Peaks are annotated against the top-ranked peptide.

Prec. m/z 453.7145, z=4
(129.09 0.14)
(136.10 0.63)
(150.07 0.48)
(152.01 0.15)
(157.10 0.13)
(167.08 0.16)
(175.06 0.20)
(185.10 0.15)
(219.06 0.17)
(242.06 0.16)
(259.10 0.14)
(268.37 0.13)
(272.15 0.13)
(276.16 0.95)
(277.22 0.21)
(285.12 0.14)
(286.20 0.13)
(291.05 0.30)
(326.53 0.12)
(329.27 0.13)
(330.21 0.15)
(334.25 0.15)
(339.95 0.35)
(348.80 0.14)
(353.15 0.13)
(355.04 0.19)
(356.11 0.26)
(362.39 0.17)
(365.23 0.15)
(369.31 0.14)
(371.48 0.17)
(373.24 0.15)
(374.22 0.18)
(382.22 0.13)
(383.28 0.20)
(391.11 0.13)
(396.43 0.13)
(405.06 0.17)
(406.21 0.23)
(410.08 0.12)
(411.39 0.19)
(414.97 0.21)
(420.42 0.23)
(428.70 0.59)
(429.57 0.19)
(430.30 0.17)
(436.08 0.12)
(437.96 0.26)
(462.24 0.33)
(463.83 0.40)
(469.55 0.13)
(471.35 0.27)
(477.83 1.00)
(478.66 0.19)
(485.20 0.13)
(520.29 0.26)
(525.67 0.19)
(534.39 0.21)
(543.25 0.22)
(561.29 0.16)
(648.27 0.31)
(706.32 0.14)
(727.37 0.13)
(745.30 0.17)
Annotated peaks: 129.09 (a1); 157.10 (y1-H2O or b2^2+); 175.06 (y1); 276.16 (y2); 285.12 (a2); 348.80 (b5^2+); 382.22 (b3-H2O); 391.11 (y3); 428.70 (b8-H3PO4^2+); 462.24 (y4); 477.83 (b8^2+); 485.20 (b9-H3PO4^2+); 534.39 (b9^2+); 561.29 (y5); 648.27 (y6); 745.30 (y7)
Best match: RRSES[+79.9663]SGNLPSVADTR
Confidence in the match: 0.45
Not ruled out: RRSESS[+79.9663]GNLPSVADTR (0.30); RRS[+79.9663]ESSGNLPSVADTR (0.20)
Localization is not certain.
Protein: A-kinase anchor protein 1, mitochondrial (Akap1, O08715) | Measured neutral mass: 1810.829 Da

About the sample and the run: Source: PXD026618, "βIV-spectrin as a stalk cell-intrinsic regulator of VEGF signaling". Biological source: Mus musculus. The study asks how the cytoskeletal protein betaIV-spectrin regulates sprouting angiogenesis and VEGF receptor 2 signaling. Proteomes and phosphoproteomes of control and betaIV-spectrin knockdown (shRNA) mouse embryonic endothelial cells were compared by label-free LC-MS/MS. Recorded for this sample: material: endothelial cells; extract: phosphopeptide enrichment, TiO2. Measured on Orbitrap Fusion Lumos. Fragment m/z values are accurate only to about 0.5.